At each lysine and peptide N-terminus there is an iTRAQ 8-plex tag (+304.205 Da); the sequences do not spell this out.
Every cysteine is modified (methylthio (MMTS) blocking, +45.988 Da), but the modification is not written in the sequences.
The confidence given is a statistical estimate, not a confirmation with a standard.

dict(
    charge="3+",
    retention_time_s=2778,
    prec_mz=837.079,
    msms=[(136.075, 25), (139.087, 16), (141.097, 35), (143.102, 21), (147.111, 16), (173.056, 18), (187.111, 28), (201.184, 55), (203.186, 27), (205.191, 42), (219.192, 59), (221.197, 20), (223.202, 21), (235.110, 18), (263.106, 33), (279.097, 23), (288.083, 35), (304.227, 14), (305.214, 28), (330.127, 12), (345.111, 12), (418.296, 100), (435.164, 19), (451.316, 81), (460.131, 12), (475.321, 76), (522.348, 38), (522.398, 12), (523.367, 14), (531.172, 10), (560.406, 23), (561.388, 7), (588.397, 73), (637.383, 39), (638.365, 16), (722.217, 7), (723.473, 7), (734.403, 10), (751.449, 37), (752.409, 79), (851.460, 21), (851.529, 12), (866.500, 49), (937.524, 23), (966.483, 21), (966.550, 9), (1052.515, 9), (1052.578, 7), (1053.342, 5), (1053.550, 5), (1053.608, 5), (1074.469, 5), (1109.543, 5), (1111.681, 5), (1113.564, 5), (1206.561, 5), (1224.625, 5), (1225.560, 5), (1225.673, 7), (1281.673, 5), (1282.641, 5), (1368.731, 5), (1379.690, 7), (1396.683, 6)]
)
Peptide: LGIYDADGDGDFDVDDAK [confident, 99%]
Calculated mass: 2508.2118 Da | Share of listed intensity explained: 51% | Cleavages seen: 11 of 17 | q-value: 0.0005 | Observed mass: 2508.215 Da
Peaks accounted for: b1 (418.296), y1 (451.316), y4 (752.409), b2 (475.321), b3 (588.397), b5 (866.500), y3 (637.383), y2 (522.348), int DGD (288.083), cleaved tag (305.214), imm. Y (136.075), b6 (937.524), a3 (560.406), int YD (279.097), int DG (173.056), int DVD (330.127), y4-H2O (734.403), y7 (1113.564), b9 (1224.625)

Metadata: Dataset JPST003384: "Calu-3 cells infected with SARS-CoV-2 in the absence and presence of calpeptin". The analysed material came from Homo sapiens. Experimental condition: strain: Calu-3; material: cells. Protease: trypsin. Analysis was carried out on TripleTOF 5600.